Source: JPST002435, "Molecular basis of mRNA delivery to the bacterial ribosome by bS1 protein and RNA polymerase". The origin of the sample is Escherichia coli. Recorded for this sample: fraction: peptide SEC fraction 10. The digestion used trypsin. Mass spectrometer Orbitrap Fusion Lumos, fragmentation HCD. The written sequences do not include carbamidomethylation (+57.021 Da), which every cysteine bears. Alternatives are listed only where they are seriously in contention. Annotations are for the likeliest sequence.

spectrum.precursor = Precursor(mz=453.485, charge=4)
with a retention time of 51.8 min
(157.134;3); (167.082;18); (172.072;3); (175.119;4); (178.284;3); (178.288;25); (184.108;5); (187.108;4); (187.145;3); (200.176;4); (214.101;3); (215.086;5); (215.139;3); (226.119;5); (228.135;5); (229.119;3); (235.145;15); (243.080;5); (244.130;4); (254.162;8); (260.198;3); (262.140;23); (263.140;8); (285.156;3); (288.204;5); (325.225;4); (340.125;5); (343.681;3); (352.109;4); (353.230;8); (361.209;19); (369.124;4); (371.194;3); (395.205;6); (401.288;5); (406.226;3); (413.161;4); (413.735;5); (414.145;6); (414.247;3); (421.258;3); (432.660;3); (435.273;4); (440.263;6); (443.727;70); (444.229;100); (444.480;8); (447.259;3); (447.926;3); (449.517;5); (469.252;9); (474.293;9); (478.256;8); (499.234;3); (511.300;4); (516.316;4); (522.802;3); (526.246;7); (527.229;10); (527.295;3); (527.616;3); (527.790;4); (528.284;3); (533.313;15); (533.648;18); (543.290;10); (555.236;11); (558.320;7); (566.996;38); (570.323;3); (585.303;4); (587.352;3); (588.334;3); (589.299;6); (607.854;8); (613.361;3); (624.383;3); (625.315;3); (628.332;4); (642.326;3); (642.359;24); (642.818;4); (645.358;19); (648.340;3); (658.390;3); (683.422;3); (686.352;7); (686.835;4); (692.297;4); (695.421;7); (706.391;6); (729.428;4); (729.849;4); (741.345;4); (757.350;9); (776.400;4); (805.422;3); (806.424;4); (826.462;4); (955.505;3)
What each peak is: 260.198 = y2+, 511.300 = y4+, 624.383 = y5+, 695.421 = y6+, 826.462 = y7+, 413.735 = y7++, 955.505 = y8+, 478.256 = y8++, 527.790 = y9++, 585.303 = y10++, 642.818 = y11++, 729.849 = y13++, 254.162 = b2+, 353.230 = b3+, 440.263 = b4+, 527.295 = b5+, 642.326 = b6+, 757.350 = b7+, 469.252 = y8-H2O++
Candidates, best first: {"RPVSSDDVEMAINHIK": "probable, 90%"}
Chemical formula: C76H127N23O26S
Intensity explained: 12%
Source protein: Transcriptional repressor NrdR (nrdR, P0A8D2)
Protein positions: 77-92
Species: Escherichia coli
Precursor neutral mass: 1809.911 Da
Stretches of unproven order: R1-P2, N13-H14, I15-K16